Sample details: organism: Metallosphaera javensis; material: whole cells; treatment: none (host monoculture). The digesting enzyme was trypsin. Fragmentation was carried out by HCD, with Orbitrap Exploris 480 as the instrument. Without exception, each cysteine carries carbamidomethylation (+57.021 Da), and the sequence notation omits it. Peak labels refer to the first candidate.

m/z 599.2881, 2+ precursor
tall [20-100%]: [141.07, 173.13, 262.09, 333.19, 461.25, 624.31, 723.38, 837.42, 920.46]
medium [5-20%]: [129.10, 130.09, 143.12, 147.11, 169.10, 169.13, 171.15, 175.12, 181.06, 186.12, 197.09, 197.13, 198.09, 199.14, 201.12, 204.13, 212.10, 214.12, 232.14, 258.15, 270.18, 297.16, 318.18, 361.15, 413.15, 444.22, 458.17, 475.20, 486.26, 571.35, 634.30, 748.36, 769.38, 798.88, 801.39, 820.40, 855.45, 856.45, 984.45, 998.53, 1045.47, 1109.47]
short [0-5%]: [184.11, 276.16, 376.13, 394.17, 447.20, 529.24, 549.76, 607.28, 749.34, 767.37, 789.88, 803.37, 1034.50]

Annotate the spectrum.
175.12 → y(1)
186.12 → a(2)
197.09 → b(2)-NH3
214.12 → b(2)
232.14 → y(2)
262.09 → NM(+15.99) internal
297.16 → b(3)-CH4SO
333.19 → y(3)
361.15 → b(3)
376.13 → NM(+15.99)N internal
444.22 → y(4)-NH3
447.20 → a(4)
458.17 → b(4)-NH3
461.25 → y(4)
475.20 → b(4)
549.76 → y(9)++
607.28 → y(5)-NH3
624.31 → y(5)
723.38 → y(6)
801.39 → b(7)-CH4SO
820.40 → y(7)-NH3
837.42 → y(7)
920.46 → y(8)-CH4SO
984.45 → y(8)
1034.50 → y(9)-CH4SO

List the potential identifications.
VNM(+15.99)NVYQTGR
Certainty: confident
Next best: -

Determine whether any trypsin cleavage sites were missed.
No, none.

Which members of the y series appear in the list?
y1, y2, y3, y4, y5, y6, y7, y8 and y9.

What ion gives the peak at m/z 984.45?
You are looking at y(8) at m/z 984.45, which corresponds to the last 8 residues (MNVYQTGR), charge 1+.

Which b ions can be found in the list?
b2, b3 and b4.